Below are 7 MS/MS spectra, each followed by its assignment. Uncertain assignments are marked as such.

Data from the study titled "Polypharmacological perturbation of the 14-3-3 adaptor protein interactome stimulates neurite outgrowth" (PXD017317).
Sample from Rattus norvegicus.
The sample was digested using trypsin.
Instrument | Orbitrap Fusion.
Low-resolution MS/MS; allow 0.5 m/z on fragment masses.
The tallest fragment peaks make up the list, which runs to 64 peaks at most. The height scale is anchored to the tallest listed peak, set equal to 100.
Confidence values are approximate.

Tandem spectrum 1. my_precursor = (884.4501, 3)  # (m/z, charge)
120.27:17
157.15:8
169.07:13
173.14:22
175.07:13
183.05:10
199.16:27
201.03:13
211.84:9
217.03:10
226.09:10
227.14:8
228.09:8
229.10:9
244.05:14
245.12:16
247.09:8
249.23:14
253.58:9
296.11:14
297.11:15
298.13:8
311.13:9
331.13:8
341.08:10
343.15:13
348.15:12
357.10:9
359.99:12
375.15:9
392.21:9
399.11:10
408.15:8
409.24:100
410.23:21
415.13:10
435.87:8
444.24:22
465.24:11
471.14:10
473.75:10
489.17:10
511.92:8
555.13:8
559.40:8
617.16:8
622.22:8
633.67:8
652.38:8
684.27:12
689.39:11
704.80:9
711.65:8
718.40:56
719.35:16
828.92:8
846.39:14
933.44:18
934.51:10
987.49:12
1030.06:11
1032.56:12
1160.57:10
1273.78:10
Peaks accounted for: {"175.07": "y1+ +R", "409.24": "y3+ +PH", "311.13": "y5++ +PD", "718.40": "y6+ +P", "846.39": "y7+ +Q", "933.44": "y8+ +S", "1032.56": "y9+ +V", "1160.57": "y10+ +Q", "1273.78": "y11+ +L", "622.22": "y17+++", "201.03": "b2+ +LS", "689.39": "b13++", "392.21": "y3-NH3+", "183.05": "b2-H2O+", "296.11": "b3-H2O+", "173.14": "a2+", "410.23": "y3+ isotope", "719.35": "y6+ isotope", "934.51": "y8+ isotope"}
Rank 1: LSLMDQVSGVEAFLQVSQPPDPHR as its M+1 isotope (confidence 90%)
Modified residues: none; Explained intensity: 44%; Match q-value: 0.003

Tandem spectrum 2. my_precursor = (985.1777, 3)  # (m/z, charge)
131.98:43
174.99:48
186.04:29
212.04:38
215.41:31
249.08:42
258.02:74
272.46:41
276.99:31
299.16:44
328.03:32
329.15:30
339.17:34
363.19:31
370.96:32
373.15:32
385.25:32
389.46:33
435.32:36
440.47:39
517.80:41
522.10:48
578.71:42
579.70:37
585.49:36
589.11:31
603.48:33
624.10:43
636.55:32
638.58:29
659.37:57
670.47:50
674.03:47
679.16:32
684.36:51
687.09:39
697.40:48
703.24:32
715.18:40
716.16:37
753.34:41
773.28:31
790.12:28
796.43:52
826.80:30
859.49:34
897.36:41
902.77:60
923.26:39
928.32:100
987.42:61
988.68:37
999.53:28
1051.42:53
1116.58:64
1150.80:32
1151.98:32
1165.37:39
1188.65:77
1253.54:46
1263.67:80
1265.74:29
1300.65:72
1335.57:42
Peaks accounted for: {"174.99": "y1+ +R", "363.19": "y3+ +TS", "624.10": "y5+ +NM[Oxidation]", "923.26": "y8+ +SLV", "1051.42": "y9+ +Q", "385.25": "b4+", "1165.37": "b23++"}
Rank 1: VATLTSQLSANANLVAAFEQSLVNM[Oxidation]TSR as its M+1 isotope (confidence 80%); else something else (confidence 20%)

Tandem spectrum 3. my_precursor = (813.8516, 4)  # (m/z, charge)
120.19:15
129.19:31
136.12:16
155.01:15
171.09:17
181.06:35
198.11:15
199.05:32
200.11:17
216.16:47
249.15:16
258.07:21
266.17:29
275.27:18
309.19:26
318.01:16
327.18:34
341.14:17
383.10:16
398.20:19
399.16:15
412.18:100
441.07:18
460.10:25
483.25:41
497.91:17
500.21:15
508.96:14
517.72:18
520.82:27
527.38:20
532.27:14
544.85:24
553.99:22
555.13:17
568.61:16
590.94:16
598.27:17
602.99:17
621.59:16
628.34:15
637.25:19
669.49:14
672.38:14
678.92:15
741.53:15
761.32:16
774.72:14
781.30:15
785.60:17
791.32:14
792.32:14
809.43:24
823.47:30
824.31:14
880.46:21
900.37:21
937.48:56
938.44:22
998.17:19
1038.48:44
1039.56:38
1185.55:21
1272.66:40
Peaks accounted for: {"275.27": "y2+ +QK", "412.18": "y3+ +H", "483.25": "y4+ +A", "598.27": "y5+ +D", "823.47": "y7+ +PQ", "880.46": "y8+ +G", "937.48": "y9+ +G", "1038.48": "y10+ +T", "1185.55": "y11+ +F", "1272.66": "y12+ +S", "216.16": "b2+ +TN", "129.19": "y1-H2O+", "198.11": "b2-H2O+", "199.05": "b2-NH3+", "678.92": "b13-H3PO4++", "637.25": "b12++ or y12++", "120.19": "imm F", "824.31": "y7+ isotope", "938.44": "y9+ isotope"}
Rank 1: TNSDSALHQSTMT[Phospho]PTQAESFTGGPQDAHQK (confidence 30%); else TNSDSALHQS[Phospho]TMTPTQAESFTGGPQDAHQK (confidence 15%); else TNSDS[Phospho]ALHQSTMTPTQAESFTGGPQDAHQK (confidence 15%); else TNSDSALHQST[Phospho]MTPTQAESFTGGPQDAHQK (confidence 15%); else something else (confidence 25%)

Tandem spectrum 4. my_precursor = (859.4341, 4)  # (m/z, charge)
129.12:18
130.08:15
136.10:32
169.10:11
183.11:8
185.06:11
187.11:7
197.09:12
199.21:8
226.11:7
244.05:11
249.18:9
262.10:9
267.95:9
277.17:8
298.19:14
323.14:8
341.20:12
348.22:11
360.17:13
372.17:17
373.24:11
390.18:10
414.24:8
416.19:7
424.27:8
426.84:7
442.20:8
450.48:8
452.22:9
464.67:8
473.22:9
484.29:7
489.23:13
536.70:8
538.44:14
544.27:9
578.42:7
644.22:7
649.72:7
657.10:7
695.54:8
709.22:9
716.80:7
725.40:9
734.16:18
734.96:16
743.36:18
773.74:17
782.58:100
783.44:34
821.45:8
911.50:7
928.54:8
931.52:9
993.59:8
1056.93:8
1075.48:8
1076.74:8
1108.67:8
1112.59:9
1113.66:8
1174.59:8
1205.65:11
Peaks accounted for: {"262.10": "y2+ +DK", "390.18": "y3+ +Q", "489.23": "y4+ +V", "821.45": "y7+ +GQF", "1112.59": "y10+ +GPH", "657.10": "y12++ +AE", "782.58": "y15++ +PPG", "743.36": "b7+", "129.12": "y1-H2O+", "244.05": "y2-H2O+", "725.40": "b7-H2O+", "360.17": "a4+", "372.17": "b7++ or y3-H2O+", "136.10": "imm Y"}
Rank 1: ATKSPEEGAETPVYLALLPPGAEGPHGQFVQDK as its M+1 isotope (confidence 50%); else ATKSPEEGAETPVYLALLPPGAEGPHGQ[Deamidated]FVQDK (confidence 15%); else something else (confidence 35%)

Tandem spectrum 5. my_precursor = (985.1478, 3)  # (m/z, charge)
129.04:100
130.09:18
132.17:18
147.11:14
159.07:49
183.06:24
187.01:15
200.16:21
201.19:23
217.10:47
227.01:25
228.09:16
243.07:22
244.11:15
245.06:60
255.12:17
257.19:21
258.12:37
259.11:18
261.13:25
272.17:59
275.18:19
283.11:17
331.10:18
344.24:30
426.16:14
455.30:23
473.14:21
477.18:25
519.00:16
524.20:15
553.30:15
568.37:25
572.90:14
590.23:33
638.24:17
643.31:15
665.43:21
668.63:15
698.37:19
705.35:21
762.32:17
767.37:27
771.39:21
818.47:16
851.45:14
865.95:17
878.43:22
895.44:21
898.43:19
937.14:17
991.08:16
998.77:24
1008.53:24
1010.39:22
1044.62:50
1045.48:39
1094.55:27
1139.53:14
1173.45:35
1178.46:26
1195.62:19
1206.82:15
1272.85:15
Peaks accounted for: {"147.11": "y1+ +K", "275.18": "y2+ +Q", "477.18": "y4+ +SD", "590.23": "y5+ +I", "705.35": "y6+ +D", "818.47": "y7+ +L", "1044.62": "y9+ +PE", "1173.45": "y10+ +E", "1008.53": "y17++", "1195.62": "b10+", "767.37": "b13++ +LKP", "129.04": "y1-H2O+", "257.19": "y2-H2O+", "258.12": "y2-NH3+", "524.20": "b5-H2O+", "1178.46": "b10-NH3+", "272.17": "a2+", "159.07": "imm W", "1045.48": "y9+ isotope"}
Rank 1: WINAGHEEEELKPFVEPELDISDQK as its M+1 isotope (confidence 99%)
Modified residues: none; Explained intensity: 40%; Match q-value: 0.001

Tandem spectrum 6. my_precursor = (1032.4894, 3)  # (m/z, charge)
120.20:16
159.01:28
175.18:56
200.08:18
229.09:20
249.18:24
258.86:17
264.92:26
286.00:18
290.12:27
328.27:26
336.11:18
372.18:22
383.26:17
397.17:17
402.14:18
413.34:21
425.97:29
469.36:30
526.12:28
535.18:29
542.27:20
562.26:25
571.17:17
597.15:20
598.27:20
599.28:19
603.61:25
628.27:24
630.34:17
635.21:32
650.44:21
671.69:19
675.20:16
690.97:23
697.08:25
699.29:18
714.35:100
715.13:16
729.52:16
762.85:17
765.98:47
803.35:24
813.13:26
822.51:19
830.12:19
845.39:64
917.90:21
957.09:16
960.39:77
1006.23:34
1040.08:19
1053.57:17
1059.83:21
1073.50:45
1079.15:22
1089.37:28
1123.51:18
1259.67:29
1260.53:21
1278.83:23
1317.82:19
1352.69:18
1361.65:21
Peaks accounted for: {"175.18": "y1+ +R", "290.12": "y2+ +D", "714.35": "y6+", "845.39": "y7+ +M", "960.39": "y8+ +D", "1073.50": "y9+ +I", "1259.67": "y11+ +SV", "630.34": "y11++", "822.51": "y15++", "1053.57": "y19++", "336.11": "b3+ +YTA", "535.18": "b5+ +QA", "1352.69": "b12+", "402.14": "y3-NH3+", "803.35": "b15-H2O++", "120.20": "imm F", "1260.53": "y11+ isotope"}
Rank 1: YTAQAPDELSFEVGDIVSVIDMPPTEDR as its M+1 isotope (confidence 90%)
Modified residues: none; Explained intensity: 36%; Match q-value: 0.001

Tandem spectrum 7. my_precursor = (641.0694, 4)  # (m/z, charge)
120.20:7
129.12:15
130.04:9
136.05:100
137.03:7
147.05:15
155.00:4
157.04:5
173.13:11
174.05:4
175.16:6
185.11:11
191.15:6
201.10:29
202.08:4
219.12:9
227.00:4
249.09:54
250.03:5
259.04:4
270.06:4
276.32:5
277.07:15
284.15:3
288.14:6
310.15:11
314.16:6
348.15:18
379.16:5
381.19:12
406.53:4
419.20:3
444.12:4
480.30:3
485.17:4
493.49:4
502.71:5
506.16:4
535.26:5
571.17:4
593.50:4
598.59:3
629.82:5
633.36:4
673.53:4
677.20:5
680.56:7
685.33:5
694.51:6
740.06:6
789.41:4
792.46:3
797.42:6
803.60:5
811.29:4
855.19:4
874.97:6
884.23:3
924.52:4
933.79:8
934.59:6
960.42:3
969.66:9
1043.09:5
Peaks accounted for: {"147.05": "y1+ +K", "310.15": "y2+ +Y", "381.19": "y3+ +A", "480.30": "y4+ +V", "797.42": "y14++", "969.66": "y18++", "1043.09": "y19++ +F", "277.07": "b2+ +YL", "348.15": "b3+ +A", "129.12": "y1-H2O+", "249.09": "a2+", "120.20": "imm F", "136.05": "imm Y"}
Rank 1: YLAEFATGN[Deamidated]DRKEAAENSLVAYK (confidence 60%); else YLAEFATGNDRKEAAEN[Deamidated]SLVAYK (confidence 35%)